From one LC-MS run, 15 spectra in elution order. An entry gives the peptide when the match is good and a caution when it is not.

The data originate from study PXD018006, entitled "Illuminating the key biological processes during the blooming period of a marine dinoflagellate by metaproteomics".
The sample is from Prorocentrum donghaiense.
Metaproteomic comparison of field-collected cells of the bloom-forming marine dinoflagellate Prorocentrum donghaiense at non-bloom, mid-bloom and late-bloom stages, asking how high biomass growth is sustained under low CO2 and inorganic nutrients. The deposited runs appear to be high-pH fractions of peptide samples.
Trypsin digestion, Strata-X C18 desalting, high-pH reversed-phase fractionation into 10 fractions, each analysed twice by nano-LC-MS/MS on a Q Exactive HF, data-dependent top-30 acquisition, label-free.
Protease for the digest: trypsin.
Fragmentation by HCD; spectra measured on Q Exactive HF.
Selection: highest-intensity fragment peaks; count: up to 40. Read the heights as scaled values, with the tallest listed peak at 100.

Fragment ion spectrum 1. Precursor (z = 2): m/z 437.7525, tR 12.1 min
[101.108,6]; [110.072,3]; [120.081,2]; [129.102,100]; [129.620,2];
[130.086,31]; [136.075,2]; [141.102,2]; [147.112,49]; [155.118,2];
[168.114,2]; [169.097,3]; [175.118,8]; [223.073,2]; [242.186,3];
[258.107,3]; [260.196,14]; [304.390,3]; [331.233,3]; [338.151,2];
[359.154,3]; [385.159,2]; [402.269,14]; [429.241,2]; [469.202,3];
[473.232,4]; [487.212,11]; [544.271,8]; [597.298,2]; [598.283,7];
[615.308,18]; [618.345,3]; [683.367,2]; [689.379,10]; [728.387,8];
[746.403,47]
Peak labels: y1 +K (147.11), y2 +L (260.20), y3 +A (331.23), y4 +A (402.27), y6 +TD (618.35), y7 +A (689.38), y8 +G (746.40), b5 (473.23), b6 +A (544.27), b7 +A (615.31), b8 +L (728.39), y1-H2O (129.10), y1-NH3 (130.09), y2-H2O (242.19), b2-H2O (168.11), b2-NH3 (169.10), b7-H2O (597.30), b7-NH3 (598.28), a1 (101.11), parent-NH3++ (429.24), DAA internal (258.11), ATDA internal (359.15)
Match: KGATDAALK
Assignment confidence: 0.99
Close rivals: -
Precursor mass error: -1.8 ppm
Source protein: Uncharacterized protein (PCOR1329_LOCUS46423, A0ABN9U9C6)
Position in protein: 92-100
Neutral mass: 873.490 Da

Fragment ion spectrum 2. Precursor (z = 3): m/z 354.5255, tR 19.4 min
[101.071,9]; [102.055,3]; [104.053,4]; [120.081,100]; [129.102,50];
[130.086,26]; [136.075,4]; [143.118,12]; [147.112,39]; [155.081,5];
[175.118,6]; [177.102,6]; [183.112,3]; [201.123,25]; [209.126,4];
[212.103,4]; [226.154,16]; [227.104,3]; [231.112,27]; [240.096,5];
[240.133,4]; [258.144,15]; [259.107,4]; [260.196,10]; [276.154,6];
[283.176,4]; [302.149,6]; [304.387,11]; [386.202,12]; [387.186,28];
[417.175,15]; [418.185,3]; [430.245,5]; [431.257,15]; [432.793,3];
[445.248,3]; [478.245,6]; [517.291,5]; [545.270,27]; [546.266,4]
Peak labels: y1 +K (147.11), y2 +E (276.15), y4 +LQ (517.29), b2 +KP (226.15), b3 +G (283.18), b4 +F (430.25), b5 +D (545.27), y1-H2O (129.10), y1-NH3 (130.09), y2-H2O (258.14), y3-H2O (386.20), y3-NH3 (387.19), b2-NH3 (209.13), PG internal (155.08), PGF internal (302.15), PGFD internal (417.18), Q immonium (101.07), E immonium (102.06), F immonium (120.08)
Match: KPGFDLQEK
Assignment confidence: 0.99
Close rivals: -
Precursor mass error: -0.6 ppm
Neutral mass: 1060.555 Da

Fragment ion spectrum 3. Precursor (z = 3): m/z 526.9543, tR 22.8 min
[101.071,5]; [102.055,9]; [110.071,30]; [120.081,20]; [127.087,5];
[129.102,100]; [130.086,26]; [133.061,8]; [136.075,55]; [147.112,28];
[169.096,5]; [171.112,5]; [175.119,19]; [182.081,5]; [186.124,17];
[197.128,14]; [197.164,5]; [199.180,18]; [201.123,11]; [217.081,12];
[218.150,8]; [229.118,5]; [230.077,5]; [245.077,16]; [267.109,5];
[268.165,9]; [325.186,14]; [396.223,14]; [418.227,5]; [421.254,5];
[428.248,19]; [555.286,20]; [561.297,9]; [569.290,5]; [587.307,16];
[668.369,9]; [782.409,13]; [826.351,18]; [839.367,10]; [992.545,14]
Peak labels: y1 +K (147.11), y2 +A (218.15), y4 +EA (418.23), y5 +H (555.29), y6 +I (668.37), y7 +N (782.41), y9 +PL (992.55), b5 (587.31), y1-H2O (129.10), y1-NH3 (130.09), y2-NH3 (201.12), b5-H2O (569.29), PLN internal (325.19), E immonium (102.06), H immonium (110.07)
Match: KIDETPLNIHEAAK
Assignment confidence: 0.99
Close rivals: -
Precursor mass error: -0.2 ppm
Source protein: Uncharacterized protein (PCOR1329_LOCUS64377, A0ABN9W615)
Position in protein: 189-202
Neutral mass: 1577.841 Da

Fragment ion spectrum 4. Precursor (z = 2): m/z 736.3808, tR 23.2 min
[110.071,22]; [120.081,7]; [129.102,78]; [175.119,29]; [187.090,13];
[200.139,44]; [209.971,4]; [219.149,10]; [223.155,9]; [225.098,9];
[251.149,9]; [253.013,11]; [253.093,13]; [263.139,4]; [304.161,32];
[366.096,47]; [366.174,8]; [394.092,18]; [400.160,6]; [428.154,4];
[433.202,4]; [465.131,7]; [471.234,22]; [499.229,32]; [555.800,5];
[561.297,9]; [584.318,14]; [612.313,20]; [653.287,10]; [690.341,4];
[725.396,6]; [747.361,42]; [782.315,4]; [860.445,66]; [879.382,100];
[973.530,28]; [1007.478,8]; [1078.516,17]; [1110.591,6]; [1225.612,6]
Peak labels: y1 +R (175.12), y2 +E (304.16), y3 +E (433.20), y4 +K (561.30), y5 +E (690.34), y6 +G (747.36), y7 +I (860.45), y8 +I (973.53), y9 +H (1110.59), y9++ (555.80), y10 +D (1225.61), b4 (499.23), b5 +I (612.31), b6 +I (725.40), a2 (219.15), a4 (471.23), a5 (584.32), HI-CO internal (223.16), DH-CO internal (225.10), HI internal (251.15), DH internal (253.09), DHI internal (366.17), FDH internal (400.16), H immonium (110.07), F immonium (120.08)
Match: VFDHIIGEKEER
Assignment confidence: 0.99
Close rivals: -
Precursor mass error: +0.2 ppm
Source protein: EF-hand domain-containing protein (PCOR1329_LOCUS76909, A0ABN9XMU2)
Position in protein: 749-760
Neutral mass: 1470.747 Da

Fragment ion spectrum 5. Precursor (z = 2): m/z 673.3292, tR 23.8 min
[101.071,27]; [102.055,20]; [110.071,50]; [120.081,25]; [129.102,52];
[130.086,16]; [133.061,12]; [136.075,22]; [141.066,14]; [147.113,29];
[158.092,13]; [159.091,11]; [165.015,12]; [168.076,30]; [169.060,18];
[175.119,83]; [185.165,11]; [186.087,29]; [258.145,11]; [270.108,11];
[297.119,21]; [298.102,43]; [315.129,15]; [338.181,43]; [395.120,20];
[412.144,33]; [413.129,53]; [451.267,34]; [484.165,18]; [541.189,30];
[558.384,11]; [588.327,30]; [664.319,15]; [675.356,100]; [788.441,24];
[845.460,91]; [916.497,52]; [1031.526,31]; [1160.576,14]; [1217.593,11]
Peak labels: y1 +R (175.12), y2 +Y (338.18), y3 +L (451.27), y4 +H (588.33), y5 +S (675.36), y6 +I (788.44), y7 +G (845.46), y8 +A (916.50), y9 +D (1031.53), y10 +E (1160.58), y11 +G (1217.59), b2 +QG (186.09), b3 +E (315.13), b2-H2O (168.08), b2-NH3 (169.06), b3-H2O (297.12), b3-NH3 (298.10), b4-H2O (412.14), b4-NH3 (413.13), b5-NH3 (484.17), b6-NH3 (541.19), a1 (101.07), a2 (158.09), parent-H2O++ (664.32), GIS internal (258.15), E immonium (102.06), H immonium (110.07), Y immonium (136.08)
Match: QGEDAGISHLYR
Assignment confidence: 0.99
Close rivals: -
Precursor mass error: +1.2 ppm
Neutral mass: 1344.644 Da

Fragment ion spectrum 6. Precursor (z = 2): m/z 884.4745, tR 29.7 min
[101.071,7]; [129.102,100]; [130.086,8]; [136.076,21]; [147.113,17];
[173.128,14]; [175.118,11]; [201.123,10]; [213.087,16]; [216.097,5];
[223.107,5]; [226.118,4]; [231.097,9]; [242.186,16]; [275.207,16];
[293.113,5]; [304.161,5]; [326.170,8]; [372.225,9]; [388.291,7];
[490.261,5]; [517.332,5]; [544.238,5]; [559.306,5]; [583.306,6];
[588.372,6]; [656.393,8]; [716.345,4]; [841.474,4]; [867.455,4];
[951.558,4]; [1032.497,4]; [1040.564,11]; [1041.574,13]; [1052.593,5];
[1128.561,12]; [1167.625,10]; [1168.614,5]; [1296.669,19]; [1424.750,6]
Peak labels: y1 +K (147.11), y2 +K (275.21), y3 +L (388.29), y4 +E (517.33), y5 +A (588.37), y8 +SYL (951.56), y9 +T (1052.59), y10 +D (1167.63), y11 +E (1296.67), y12 +K (1424.75), b2 +ET (231.10), b6 (716.35), y1-H2O (129.10), y1-NH3 (130.09), b2-H2O (213.09), b3-H2O (326.17), b5-H2O (583.31), Y immonium (136.08)
Match: ETLKEDTSYLAELKK
Assignment confidence: 0.99
Close rivals: -
Precursor mass error: +2.4 ppm
Source protein: Uncharacterized protein (PCOR1329_LOCUS42600, A0ABN9TV18)
Position in protein: 369-383
Neutral mass: 1766.934 Da

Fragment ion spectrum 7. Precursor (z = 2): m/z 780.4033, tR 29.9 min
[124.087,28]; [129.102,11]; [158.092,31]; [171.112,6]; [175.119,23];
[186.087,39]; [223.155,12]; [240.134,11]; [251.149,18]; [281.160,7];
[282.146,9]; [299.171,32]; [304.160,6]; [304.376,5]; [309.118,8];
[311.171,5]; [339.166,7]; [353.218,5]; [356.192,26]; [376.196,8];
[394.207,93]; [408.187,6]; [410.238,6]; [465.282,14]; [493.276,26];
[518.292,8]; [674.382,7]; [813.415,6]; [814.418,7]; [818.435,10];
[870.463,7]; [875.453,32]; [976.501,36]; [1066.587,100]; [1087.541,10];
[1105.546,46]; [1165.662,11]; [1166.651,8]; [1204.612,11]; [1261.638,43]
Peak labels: y1 +R (175.12), y2 +E (304.16), y4 +TL (518.29), y6 +GV (674.38), y8 +GS (818.44), y9 +G (875.45), y10 +T (976.50), y11 +E (1105.55), y12 +V (1204.61), y13 +G (1261.64), b2 +NA (186.09), b3 +L (299.17), b4 +G (356.19), y11-H2O (1087.54), b3-H2O (281.16), b3-NH3 (282.15), b4-NH3 (339.17), a2 (158.09), LG internal (171.11)
Match: NALGVETGGSGVTLER
Assignment confidence: 0.99
Close rivals: -
Precursor mass error: -2.0 ppm
Source protein: Flagellar associated protein (PCOR1329_LOCUS70754, A0ABN9WUN7)
Position in protein: 181-196
Neutral mass: 1558.792 Da

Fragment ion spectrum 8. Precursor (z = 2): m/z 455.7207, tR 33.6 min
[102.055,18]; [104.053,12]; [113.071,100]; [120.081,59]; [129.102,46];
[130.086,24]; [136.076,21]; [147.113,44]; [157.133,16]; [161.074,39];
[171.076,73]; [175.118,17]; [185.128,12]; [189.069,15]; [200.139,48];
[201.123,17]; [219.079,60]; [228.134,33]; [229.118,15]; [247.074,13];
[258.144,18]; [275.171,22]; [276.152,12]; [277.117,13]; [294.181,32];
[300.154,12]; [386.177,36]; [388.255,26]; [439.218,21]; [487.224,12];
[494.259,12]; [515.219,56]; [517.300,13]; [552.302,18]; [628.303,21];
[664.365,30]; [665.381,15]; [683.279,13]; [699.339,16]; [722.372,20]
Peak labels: y1 +K (147.11), y2 +F (294.18), y4 +AE (494.26), y6 +DL (722.37), b2 +GM (189.07), y1-H2O (129.10), y1-NH3 (130.09), a2 (161.07), DLA internal (300.15), E immonium (102.06), M immonium (104.05), F immonium (120.08)
Match: GMDLAEFK
Assignment confidence: 0.95
Close rivals: -
Precursor mass error: +0.3 ppm
Neutral mass: 909.427 Da

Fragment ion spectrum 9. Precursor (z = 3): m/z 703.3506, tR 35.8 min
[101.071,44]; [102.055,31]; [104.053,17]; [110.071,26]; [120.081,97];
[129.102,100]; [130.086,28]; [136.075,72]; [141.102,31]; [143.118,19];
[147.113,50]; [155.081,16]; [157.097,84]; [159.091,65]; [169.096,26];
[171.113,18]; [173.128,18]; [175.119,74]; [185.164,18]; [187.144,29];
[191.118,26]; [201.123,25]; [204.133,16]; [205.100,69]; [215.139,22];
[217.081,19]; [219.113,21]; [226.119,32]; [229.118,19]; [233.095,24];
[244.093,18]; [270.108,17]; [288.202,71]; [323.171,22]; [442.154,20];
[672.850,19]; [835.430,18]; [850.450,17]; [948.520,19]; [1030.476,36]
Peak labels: y1 +R (175.12), y7 (835.43), y8 +L (948.52), b2 +TM (233.10), a2 (205.10), E immonium (102.06), M immonium (104.05), F immonium (120.08)
Match: TMDTANPTAEKLEFGVVER
Assignment confidence: 0.60
Close rivals: -
Neutral mass: 2107.030 Da

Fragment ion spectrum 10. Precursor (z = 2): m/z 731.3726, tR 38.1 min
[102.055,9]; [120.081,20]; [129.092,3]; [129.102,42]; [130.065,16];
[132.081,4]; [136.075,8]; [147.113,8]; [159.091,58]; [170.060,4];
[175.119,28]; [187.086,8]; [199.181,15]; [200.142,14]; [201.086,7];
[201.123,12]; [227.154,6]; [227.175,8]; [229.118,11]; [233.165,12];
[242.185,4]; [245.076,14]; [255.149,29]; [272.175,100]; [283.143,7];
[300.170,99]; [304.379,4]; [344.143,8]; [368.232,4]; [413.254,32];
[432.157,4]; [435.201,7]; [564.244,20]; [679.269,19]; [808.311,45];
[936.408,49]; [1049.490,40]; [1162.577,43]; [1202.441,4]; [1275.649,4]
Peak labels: y1 +R (175.12), y3 +ME (435.20), y4 +E (564.24), y5 +D (679.27), y6 +E (808.31), y7 +K (936.41), y8 +L (1049.49), y9 +L (1162.58), y10 +L (1275.65), b2 +WL (300.17), b3 +L (413.25), a2 (272.18), LL-CO internal (199.18), LL internal (227.18), LK internal (242.19), ED internal (245.08), E immonium (102.06), W immonium (159.09)
Match: WLLLKEDEMER
Assignment confidence: 0.99
Close rivals: -
Precursor mass error: -1.8 ppm
Source protein: JmjC domain-containing protein (PCOR1329_LOCUS82598, A0ABN9Y509)
Position in protein: 342-352
Neutral mass: 1460.731 Da

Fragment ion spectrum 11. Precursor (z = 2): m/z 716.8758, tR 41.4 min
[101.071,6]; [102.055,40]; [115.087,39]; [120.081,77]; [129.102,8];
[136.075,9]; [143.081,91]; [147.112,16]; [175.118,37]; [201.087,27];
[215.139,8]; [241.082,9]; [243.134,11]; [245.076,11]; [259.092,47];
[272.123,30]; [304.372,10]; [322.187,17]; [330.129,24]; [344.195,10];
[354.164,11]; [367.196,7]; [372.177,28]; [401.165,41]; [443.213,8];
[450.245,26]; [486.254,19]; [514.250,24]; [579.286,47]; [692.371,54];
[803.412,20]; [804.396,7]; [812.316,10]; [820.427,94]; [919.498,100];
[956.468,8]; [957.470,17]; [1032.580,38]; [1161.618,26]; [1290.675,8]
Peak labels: y1 +R (175.12), y2 +F (322.19), y3 +Q (450.25), y4 +E (579.29), y5 +L (692.37), y6 +Q (820.43), y7 +V (919.50), y8 +L (1032.58), y9 +E (1161.62), y10 +E (1290.68), b2 +AA (143.08), b3 +E (272.12), b4 +E (401.17), b5 +L (514.25), y6-NH3 (803.41), a2 (115.09), a5 (486.25), AE internal (201.09), EL-CO internal (215.14), EE-H2O internal (241.08), EL internal (243.13), EE internal (259.09), AEE internal (330.13), EEL-H2O internal (354.16), EEL internal (372.18), AEEL internal (443.21), Q immonium (101.07), E immonium (102.06), F immonium (120.08)
Match: AAEELVQLEQFR
Assignment confidence: 0.99
Close rivals: -
Precursor mass error: +0.9 ppm
Neutral mass: 1431.737 Da

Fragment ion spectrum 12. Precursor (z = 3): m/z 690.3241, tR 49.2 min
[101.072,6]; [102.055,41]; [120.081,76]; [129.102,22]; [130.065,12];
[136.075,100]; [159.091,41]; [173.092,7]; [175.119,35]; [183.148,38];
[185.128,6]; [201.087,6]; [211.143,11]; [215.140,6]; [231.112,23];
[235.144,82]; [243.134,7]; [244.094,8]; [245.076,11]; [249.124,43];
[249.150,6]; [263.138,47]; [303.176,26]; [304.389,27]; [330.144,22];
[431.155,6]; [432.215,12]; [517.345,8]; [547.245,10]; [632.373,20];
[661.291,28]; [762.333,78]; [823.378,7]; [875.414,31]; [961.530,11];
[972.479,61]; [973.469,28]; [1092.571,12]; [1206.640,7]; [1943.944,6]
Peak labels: y1 +R (175.12), y2 +Q (303.18), y3 +E (432.22), y4 +D (547.25), y5 +N (661.29), y6 +T (762.33), y7 +L (875.41), y8 +P (972.48), b2 +VY (263.14), a2 (235.14), PL-CO internal (183.15), PL internal (211.14), LT internal (215.14), DE internal (245.08), WDE internal (431.16), Q immonium (101.07), E immonium (102.06), F immonium (120.08), Y immonium (136.08), W immonium (159.09)
Match: VYIGSFWDEPLTNDEQR
Assignment confidence: 0.99
Close rivals: -
Precursor mass error: -1.6 ppm
Neutral mass: 2067.950 Da

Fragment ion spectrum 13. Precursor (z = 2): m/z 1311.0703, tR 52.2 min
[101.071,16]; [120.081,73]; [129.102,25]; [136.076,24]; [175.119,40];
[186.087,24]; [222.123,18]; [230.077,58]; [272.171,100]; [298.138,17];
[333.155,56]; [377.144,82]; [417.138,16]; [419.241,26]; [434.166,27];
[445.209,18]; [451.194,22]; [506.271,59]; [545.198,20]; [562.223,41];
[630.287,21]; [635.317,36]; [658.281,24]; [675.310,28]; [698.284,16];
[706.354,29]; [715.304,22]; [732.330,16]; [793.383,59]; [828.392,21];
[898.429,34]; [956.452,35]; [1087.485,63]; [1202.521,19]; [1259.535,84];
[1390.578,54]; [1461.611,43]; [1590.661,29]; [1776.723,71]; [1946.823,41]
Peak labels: y1 +R (175.12), y2 +P (272.17), y3 +F (419.24), y4 +S (506.27), y5 +E (635.32), y6 +A (706.35), y7 +S (793.38), y8 +Y (956.45), y9 +M (1087.49), y10 +D (1202.52), y11 +G (1259.54), y12 +M (1390.58), y13 +A (1461.61), y14 +E (1590.66), y16 +GE (1776.72), y18 +GL (1946.82), b2 +ND (230.08), b3 +F (377.14), b4 +G (434.17), b5 +Q (562.22), b6 +L (675.31), b7 +G (732.33), b4-NH3 (417.14), b5-NH3 (545.20), b6-NH3 (658.28), b7-NH3 (715.30), b8-NH3 (828.39), GQ internal (186.09), FGQ internal (333.16), Q immonium (101.07), F immonium (120.08), Y immonium (136.08)
Match: NDFGQLGLGEEAMGDMYSAESFPR
Assignment confidence: 0.99
Close rivals: -
Precursor mass error: +1.9 ppm
Source protein: Uncharacterized protein (PCOR1329_LOCUS76700, A0ABN9XHP9)
Position in protein: 13-36
Neutral mass: 2620.126 Da

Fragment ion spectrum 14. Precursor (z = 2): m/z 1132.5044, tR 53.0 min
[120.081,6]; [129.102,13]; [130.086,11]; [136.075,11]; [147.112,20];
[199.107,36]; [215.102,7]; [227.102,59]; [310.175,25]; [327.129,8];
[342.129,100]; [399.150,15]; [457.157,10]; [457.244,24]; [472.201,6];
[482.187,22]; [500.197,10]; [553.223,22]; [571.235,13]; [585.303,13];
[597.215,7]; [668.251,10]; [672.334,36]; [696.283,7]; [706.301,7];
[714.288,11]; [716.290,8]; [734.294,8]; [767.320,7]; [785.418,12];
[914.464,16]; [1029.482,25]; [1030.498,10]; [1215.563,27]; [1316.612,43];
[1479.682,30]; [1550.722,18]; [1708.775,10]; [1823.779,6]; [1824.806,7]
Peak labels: y1 +K (147.11), y2 +Y (310.18), y3 +F (457.24), y4 +Q (585.30), y5 +S (672.33), y6 +L (785.42), y7 +E (914.46), y8 +D (1029.48), y9 +W (1215.56), y10 +T (1316.61), y11 +Y (1479.68), y12 +A (1550.72), y14 +GT (1708.78), b2 +VD (215.10), b7 (714.29), y1-H2O (129.10), y1-NH3 (130.09), b7-H2O (696.28), b8-H2O (767.32), PE-CO internal (199.11), PE internal (227.10), DPE internal (342.13), PEDG internal (399.15), DPED internal (457.16), PEDGT internal (500.20), PEDGTA internal (571.24), F immonium (120.08), Y immonium (136.08)
Match: VDPEDGTAYTWDELSQFYK
Assignment confidence: 0.99
Close rivals: -
Precursor mass error: -0.6 ppm
Neutral mass: 2262.994 Da

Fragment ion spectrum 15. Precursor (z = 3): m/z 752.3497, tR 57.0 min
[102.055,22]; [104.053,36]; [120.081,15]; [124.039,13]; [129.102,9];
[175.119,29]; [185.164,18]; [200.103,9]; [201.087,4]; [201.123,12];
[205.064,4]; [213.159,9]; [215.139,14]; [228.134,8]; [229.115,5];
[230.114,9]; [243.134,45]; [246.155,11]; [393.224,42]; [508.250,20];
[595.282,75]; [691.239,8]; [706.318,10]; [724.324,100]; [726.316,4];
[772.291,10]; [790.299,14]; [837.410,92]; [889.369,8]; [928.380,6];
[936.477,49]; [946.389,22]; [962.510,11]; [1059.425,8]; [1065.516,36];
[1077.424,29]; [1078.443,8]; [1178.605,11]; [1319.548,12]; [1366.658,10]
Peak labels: y1 +R (175.12), y2 +A (246.16), y3 +F (393.22), y4 +D (508.25), y5 +S (595.28), y6 +E (724.32), y7 +I (837.41), y8 +V (936.48), y9 +E (1065.52), y10 +L (1178.61), y12 +GM (1366.66), b2 +GM[+15.9949] (205.06), b8 (691.24), b9 +V (790.30), b10 +V (889.37), b11 +G (946.39), b12 +M (1077.42), b14 +LE (1319.55), y6-H2O (706.32), b9-H2O (772.29), b11-H2O (928.38), b12-H2O (1059.43), VI-CO internal (185.16), EA internal (201.09), VI internal (213.16), LE-CO internal (215.14), LE internal (243.13), E immonium (102.06), M immonium (104.05), F immonium (120.08)
Match: GM[+15.9949]GDEAGGVVGMLEVIESDFAR
Assignment confidence: 0.99
Close rivals: -
Precursor mass error: +1.2 ppm
Neutral mass: 2254.027 Da